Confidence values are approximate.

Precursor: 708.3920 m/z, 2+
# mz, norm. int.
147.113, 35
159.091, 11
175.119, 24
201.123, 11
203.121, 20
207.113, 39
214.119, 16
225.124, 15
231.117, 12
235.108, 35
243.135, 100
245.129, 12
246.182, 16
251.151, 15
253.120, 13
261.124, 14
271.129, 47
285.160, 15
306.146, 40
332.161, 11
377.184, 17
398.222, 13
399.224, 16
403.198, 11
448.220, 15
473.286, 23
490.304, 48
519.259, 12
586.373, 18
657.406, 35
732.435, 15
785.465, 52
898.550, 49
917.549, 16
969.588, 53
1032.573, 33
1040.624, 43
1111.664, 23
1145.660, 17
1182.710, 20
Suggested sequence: (ac)-DLLDGKLEPFVK, probability 0.75
Precursor neutral mass: 1414.769 Da
Fragment assignments:
147.113  y1
243.135  a2
246.182  y2
253.120  b2-H2O
271.129  b2
399.224  b7 2+
490.304  y4
732.435  y6
917.549  y8
1032.573  y9
1145.660  y10

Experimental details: The biological material was derived from Bombyx mori. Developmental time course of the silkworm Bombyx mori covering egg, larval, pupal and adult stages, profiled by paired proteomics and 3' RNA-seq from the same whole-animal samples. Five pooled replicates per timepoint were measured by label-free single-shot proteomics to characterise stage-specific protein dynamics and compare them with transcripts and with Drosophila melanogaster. Conditions of this sample: material: whole animal; time: egg, freshly laid (white); stage: egg. The digest was prepared with trypsin. Setup: Orbitrap Exploris 480, HCD.